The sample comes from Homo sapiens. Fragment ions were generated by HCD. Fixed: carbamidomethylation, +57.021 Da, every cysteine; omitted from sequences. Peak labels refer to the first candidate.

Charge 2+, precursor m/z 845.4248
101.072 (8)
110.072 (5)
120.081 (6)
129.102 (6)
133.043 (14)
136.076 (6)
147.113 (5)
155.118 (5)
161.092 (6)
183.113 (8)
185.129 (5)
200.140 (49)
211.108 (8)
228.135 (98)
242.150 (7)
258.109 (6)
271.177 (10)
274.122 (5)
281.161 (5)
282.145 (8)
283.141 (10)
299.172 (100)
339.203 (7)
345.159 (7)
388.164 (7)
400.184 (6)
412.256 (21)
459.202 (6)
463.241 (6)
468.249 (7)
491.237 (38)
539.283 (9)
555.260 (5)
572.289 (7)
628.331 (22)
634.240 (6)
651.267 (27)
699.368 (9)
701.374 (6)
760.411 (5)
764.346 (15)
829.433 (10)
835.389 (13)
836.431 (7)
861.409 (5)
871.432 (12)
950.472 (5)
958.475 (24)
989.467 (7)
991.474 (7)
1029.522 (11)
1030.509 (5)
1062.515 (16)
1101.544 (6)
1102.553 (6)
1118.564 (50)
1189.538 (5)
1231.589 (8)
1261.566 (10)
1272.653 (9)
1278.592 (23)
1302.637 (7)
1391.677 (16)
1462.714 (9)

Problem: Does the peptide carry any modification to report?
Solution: No modification to report.

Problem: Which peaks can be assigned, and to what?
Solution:
y2 +AA 161.092
y6 628.331
y7 +A 699.368
y8 +H 836.431
y9 +N 950.472
y11 +PA 1118.564
y12 +C 1278.592
y13 +L 1391.677
y14 +A 1462.714
b2 +NL 228.135
b3 +A 299.172
b4 +L 412.256
b5 +C 572.289
b9 991.474
b10 +A 1062.515
b12 +PL 1272.653
y4-H2O 400.184
y11-NH3 1101.544
y12-NH3 1261.566
b2-NH3 211.108
b3-H2O 281.161
b3-NH3 282.145
b5-NH3 555.260
a2 200.140
a3 271.177
int LA 185.129
int LQ 242.150
int QE 258.109
int LC 274.122
int PAN 283.141
int PLQ 339.203
int ALC 345.159
int PLQE 468.249
int PANHA 491.237
int PLQEA 539.283
immonium Q 101.072
immonium H 110.072
immonium C(cam) 133.043
y11-NH3 iso1 1102.553

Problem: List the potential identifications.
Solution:
#1 NLALCPANHAPLQEAA (0.99)